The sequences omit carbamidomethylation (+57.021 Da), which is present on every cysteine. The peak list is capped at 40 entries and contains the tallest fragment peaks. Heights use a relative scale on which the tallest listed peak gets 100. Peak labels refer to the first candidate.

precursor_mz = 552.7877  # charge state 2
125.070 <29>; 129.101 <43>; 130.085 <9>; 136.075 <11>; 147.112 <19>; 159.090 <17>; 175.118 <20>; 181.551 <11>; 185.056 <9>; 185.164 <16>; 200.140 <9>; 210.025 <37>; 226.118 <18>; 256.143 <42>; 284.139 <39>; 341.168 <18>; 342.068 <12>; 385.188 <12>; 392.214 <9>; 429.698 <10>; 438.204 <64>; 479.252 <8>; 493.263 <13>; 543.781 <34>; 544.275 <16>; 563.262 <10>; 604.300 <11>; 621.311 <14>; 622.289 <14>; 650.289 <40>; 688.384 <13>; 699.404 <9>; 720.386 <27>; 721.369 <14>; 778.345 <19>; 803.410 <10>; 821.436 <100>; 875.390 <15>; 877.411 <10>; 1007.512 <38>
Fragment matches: y1-H2O (129.101), y1-NH3 (130.085), y1 (147.112), immonium W (159.090), y2-H2O (200.140), a2 (256.143), b2 (284.139), b3 (385.188), y4 (392.214), y5 (493.263), parent-H2O^2+ (543.781), parent-NH3^2+ (544.275), y6-NH3 (604.300), y6 (621.311), y7 (720.386), y8-H2O (803.410), y8 (821.436), y9 (1007.512)
Assignment: PWTVQTSSAK
Probability correct: 0.99
Lower-ranked matches: -
Error: -0.2 ppm
Share of listed intensity explained: 53%
Bond coverage: 7 of 9
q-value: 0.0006
From protein: Tryptophan--tRNA ligase, cytoplasmic (WARS1, P23381)
Protein positions: 87-96
Organism: Homo sapiens
Neutral mass: 1103.561 Da

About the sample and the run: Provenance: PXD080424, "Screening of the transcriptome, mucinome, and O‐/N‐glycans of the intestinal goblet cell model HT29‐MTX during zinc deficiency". Organism: Homo sapiens. Proteolysis was carried out with trypsin. The instrument was Orbitrap Eclipse, and the fragmentation method was HCD.